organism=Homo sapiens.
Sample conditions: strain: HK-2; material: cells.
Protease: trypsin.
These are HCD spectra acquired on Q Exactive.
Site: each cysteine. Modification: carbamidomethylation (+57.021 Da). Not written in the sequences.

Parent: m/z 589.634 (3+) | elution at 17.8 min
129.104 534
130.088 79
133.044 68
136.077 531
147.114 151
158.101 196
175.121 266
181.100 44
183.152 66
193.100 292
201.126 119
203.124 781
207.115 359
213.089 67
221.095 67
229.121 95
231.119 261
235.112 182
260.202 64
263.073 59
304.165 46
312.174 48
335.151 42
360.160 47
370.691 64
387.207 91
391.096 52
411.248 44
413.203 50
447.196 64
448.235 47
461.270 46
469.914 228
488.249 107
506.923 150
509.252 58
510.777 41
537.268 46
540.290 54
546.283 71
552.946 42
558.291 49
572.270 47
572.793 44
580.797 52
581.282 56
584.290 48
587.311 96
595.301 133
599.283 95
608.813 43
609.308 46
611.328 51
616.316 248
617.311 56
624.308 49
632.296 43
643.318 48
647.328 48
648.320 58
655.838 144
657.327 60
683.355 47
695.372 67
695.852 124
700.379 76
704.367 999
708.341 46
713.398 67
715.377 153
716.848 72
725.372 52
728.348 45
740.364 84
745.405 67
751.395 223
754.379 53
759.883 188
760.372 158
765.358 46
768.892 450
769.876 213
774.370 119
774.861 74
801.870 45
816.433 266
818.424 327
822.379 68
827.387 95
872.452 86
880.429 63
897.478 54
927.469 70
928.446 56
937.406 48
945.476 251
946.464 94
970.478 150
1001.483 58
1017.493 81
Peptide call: MVEPHRHEGVFICR, 99%
Molecular formula: C76H119N25O20S2 | Monoisotopic mass: 1765.8505 Da | Bond coverage: 12 of 13 | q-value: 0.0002 | Protein match: rRNA 2'-O-methyltransferase fibrillarin (FBL, P22087) | Protein positions: 87-100 | Specificity: one end was not made by the enzyme | Order taken from the database: G9-V10
Labelled peaks: {"C(cam) immonium": 133.044, "y_1": 175.121, "a_2": 203.124, "b_2": 231.119, "internal GVF": 304.165, "y_2": 335.151, "b_3": 360.160, "y_3": 448.235, "y_8^2": 509.252, "y_9^2": 587.311, "y_4": 595.301, "y_10-NH3^2": 647.328, "y_10^2": 655.838, "internal PHRHE": 657.327, "y_11-NH3^2": 695.852, "y_11^2": 704.367, "b_12-NH3^2": 708.341, "b_12^2": 716.848, "y_6": 751.395, "y_12-H2O^2": 759.883, "y_12-NH3^2": 760.372, "y_12^2": 768.892, "y_13^2": 818.424, "y_7": 880.429, "y_8": 1017.493}